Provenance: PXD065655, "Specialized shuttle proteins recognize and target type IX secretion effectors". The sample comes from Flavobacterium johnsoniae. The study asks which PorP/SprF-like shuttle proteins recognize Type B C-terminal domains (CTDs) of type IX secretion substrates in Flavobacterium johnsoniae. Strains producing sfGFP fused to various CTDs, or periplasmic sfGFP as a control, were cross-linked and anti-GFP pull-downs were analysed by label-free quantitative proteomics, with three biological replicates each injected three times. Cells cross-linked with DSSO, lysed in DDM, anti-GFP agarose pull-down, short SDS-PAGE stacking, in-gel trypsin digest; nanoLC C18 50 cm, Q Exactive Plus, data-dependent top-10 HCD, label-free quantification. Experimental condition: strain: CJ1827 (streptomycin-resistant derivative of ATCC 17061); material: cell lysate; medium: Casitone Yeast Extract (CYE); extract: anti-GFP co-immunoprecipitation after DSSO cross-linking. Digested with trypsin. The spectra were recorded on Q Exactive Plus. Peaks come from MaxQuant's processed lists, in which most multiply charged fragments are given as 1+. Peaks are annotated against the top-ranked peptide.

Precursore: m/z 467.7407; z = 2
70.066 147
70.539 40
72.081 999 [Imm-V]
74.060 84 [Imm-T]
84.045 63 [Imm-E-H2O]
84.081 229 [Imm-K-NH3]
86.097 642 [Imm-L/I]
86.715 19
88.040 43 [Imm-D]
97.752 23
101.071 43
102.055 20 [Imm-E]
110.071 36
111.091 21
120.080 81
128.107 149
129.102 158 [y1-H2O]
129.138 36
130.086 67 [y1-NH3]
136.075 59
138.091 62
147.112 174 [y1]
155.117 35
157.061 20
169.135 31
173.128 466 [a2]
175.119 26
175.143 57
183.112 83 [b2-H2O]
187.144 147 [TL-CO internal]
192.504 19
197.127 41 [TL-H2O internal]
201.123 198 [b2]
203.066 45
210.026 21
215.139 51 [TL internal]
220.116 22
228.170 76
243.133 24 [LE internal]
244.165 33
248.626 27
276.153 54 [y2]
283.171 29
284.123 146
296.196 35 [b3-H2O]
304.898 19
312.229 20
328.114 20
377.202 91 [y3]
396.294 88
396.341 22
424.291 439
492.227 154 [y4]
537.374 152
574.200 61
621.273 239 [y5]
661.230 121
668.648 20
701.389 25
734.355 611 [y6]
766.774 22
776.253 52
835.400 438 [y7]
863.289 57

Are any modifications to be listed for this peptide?
Modifications to report: none.

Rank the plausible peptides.
VTLEDTEK
Estimated confidence: 99%
Also possible: n/a

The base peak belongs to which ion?
The signal at m/z 72.081 is annotated Imm-V: the immonium ion of valine.

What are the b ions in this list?
b2.